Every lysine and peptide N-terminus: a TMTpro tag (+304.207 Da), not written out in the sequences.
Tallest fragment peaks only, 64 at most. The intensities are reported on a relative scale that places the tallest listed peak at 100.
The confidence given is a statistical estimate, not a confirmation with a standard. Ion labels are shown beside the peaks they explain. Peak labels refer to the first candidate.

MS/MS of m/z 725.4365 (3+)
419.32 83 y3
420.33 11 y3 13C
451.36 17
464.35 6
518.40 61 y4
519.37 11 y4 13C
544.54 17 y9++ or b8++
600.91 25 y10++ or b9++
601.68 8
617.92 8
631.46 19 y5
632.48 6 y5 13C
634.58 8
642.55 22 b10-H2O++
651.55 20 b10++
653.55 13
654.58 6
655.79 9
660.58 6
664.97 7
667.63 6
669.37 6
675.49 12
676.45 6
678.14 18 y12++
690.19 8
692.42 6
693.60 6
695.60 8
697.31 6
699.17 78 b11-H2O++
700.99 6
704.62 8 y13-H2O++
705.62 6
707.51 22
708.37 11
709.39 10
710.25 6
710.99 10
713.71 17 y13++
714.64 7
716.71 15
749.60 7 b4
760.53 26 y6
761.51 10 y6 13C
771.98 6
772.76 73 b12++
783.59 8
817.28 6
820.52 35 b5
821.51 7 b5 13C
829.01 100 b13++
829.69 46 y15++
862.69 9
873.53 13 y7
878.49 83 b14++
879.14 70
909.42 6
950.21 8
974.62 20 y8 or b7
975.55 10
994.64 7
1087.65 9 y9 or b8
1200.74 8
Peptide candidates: {"VLTMAPGLITLEIVPFR": "firm"}
Modified residues: only the fixed ones | Chemical formula: C96[13C]7H173N21[15N]2O25S | Monoisotopic mass: 2173.2869 Da | Intensity explained: 68% | Bonds covered: 8 of 16 | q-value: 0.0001 | Protein match: Bifunctional 3'-phosphoadenosine 5'-phosphosulfate synthase 1 (PAPSS1, O43252) | Protein's organism: Homo sapiens | Neutral mass: 2173.288 Da

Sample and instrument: The sample comes from Homo sapiens. Sample conditions: strain: HEK293T; material: cultured cells; extract: AHA-labelled newly synthesized proteins, streptavidin enrichment. Enzymatic digestion was performed using trypsin. Setup: Orbitrap Fusion Lumos, CID. Low-resolution MS/MS; allow 0.5 m/z on fragment masses.